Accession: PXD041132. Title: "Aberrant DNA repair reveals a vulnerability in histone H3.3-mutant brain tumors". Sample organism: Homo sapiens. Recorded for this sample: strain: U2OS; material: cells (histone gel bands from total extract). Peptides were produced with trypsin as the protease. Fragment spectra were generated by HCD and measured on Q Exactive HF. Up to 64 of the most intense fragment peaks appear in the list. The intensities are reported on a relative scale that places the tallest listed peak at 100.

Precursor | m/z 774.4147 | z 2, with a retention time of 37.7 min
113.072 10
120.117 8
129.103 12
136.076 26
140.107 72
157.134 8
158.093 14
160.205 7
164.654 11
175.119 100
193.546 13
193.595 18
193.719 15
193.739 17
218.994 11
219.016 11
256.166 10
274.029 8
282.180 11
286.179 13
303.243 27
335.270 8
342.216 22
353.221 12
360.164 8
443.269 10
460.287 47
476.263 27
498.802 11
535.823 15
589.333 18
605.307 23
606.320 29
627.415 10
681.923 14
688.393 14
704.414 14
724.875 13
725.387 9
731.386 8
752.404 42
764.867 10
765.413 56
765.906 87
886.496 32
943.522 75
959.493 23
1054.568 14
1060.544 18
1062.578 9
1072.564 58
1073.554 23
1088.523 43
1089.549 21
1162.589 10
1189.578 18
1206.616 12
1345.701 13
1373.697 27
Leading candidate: VGYREGPTVETK(prop)R (probable, 90%)
Theoretical neutral mass: 1546.8104 Da
Backbone bonds with an ion: 9 of 12
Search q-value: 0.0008
Organism: Homo sapiens
Precursor neutral mass: 1546.815 Da
Residues whose order the peaks leave open: G2-R4, P7-T8
Fragment matches:
129.103: a2
136.076: imm. Y
158.093: y1-17
175.119: y1
342.216: y2-17
443.269: y3-17
460.287: y3
476.263: b4
589.333: y4
605.307: b5
606.320: y10-17^2+
688.393: y5
724.875: y12^2+
765.413: precursor-18^2+
765.906: precursor-17^2+
886.496: y7
943.522: y8
959.493: b9
1054.568: y9-18
1060.544: a10
1072.564: y9
1088.523: b10
1189.578: b11
1345.701: a12
1373.697: b12